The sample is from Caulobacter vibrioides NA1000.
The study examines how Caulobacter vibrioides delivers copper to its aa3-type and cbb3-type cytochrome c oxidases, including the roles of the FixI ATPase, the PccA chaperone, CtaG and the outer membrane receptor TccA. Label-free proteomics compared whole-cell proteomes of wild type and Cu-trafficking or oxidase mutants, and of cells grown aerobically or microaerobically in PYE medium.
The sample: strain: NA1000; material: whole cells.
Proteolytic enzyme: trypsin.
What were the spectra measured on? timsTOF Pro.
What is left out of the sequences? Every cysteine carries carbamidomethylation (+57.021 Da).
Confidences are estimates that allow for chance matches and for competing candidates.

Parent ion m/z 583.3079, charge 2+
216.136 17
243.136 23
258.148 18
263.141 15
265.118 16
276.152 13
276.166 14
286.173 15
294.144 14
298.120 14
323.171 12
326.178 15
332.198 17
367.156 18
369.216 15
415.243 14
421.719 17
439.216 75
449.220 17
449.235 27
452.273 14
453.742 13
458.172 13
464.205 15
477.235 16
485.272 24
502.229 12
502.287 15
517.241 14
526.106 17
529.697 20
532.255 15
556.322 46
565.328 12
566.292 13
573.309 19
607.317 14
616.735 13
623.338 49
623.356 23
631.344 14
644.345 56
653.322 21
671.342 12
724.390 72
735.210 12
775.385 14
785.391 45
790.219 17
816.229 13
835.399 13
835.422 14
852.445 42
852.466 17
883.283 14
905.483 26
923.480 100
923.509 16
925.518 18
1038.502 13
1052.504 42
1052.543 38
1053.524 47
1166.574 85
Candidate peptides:
1. LEAQTALYEK (prob. 0.99)
Modifications: none | Calculated mass: 1164.6027 Da | Error: -1.2 ppm | Intensity explained: 35% | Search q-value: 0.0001 | Source protein: phosphoenolpyruvate--protein phosphotransferase (ptsP, A0A0H3C823) | Protein positions: 489-498 | Stretches of unproven order: A6-L7, E9-K10
Peaks accounted for:
923.480,y8
439.216,y3
724.390,y6
623.338,y5
852.445,y7
1052.543,y9
449.235,internal TALY
905.483,y8-18
243.136,b2
258.148,y2-18
477.235,internal ALYE
286.173,a3
835.422,y7-17
276.152,y2